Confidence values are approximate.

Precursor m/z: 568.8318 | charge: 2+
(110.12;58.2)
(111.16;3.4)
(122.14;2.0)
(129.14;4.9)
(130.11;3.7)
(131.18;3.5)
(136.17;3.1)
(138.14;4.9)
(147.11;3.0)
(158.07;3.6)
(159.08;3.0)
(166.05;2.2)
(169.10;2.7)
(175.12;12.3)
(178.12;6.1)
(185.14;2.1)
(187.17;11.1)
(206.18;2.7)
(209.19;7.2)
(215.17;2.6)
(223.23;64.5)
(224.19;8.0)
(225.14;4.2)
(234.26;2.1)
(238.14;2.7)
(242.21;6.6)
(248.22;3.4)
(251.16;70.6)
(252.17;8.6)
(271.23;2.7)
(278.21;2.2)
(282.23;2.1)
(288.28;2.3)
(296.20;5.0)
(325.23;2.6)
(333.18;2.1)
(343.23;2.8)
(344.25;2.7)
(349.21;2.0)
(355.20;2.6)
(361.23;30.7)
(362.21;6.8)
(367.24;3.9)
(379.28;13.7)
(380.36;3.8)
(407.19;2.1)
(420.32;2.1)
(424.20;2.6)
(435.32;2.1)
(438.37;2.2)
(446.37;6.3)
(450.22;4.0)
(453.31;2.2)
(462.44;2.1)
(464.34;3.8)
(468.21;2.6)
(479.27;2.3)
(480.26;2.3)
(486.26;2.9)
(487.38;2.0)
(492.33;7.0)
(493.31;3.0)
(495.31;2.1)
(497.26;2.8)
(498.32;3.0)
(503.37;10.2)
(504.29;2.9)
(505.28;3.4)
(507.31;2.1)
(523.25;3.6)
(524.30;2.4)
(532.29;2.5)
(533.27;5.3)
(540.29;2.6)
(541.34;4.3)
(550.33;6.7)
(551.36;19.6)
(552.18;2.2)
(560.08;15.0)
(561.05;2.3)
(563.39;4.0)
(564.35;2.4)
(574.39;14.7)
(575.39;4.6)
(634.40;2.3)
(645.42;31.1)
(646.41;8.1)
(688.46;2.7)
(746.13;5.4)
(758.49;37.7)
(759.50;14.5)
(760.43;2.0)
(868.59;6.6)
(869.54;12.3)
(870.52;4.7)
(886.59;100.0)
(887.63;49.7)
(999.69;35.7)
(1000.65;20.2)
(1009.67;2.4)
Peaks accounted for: [(175.12, "y1 +R"), (288.28, "y2 +L"), (446.37, "y4 +SA"), (503.37, "y5 +G"), (574.39, "y6 +A"), (645.42, "y7 +A"), (758.49, "y8 +L"), (886.59, "y9 +Q"), (999.69, "y10 +L"), (251.16, "b2 +HL"), (379.28, "b3 +Q"), (492.33, "b4 +L"), (563.39, "b5 +A"), (634.40, "b6 +A"), (271.23, "y2-17"), (868.59, "y9-18"), (869.54, "y9-17"), (361.23, "b3-18"), (223.23, "a2"), (464.34, "a4"), (560.08, "prec-18^2"), (380.36, "b3 iso1"), (493.31, "b4 iso1"), (504.29, "y5 iso1"), (575.39, "y6 iso1"), (646.41, "y7 iso1"), (759.50, "y8 iso1"), (870.52, "y9-17 iso1"), (887.63, "y9 iso1"), (1000.65, "y10 iso1")]
Putative peptide: HLQLAAGSALR [almost certain]
Modified residues: none
Calculated monoisotopic mass: 1135.6462 Da
Error: +2.5 ppm
Matched intensity: 66%
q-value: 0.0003
Observed mass: 1135.649 Da

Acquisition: The sample comes from Trypanosoma brucei. Recorded for this sample: strain: procyclic form 29-13; material: mitochondrial extract; extract: streptavidin pulldown of biotinylated proteins; genotype: RESC6-TurboID, RESC14 RNAi. Proteins were cut into peptides with trypsin. How were the spectra acquired? On Orbitrap Fusion Lumos, using HCD. Low-resolution MS/MS; allow 0.5 m/z on fragment masses.